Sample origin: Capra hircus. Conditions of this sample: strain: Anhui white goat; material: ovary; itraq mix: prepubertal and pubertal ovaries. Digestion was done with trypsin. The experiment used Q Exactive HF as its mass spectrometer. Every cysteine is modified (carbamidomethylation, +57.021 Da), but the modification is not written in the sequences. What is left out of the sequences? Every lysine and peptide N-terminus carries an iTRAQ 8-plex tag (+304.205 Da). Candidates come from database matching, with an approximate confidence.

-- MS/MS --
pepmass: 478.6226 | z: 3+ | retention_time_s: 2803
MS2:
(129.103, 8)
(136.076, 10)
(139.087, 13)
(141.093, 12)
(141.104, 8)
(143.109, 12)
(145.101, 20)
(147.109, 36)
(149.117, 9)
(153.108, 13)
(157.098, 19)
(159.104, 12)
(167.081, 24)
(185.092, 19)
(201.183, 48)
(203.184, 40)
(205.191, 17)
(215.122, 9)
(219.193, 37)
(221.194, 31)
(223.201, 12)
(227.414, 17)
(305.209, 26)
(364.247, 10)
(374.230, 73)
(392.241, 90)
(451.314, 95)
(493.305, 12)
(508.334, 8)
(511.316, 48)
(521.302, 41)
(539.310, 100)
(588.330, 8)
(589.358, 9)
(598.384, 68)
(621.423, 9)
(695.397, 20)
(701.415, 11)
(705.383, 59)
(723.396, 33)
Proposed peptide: SFPSIFK
Estimated probability: 0.99
Mods: only the fixed ones; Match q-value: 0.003; Species: Capra hircus; Residues whose order the peaks leave open: P3-S4
Fragment matches:
157.098: int PS-CO
167.081: int PS-H2O
185.092: int PS
305.209: cleaved tag
364.247: a1
392.241: b1
451.314: y1
511.316: a2
521.302: b2-H2O
539.310: b2
598.384: y2
695.397: a4
705.383: b4-H2O
723.396: b4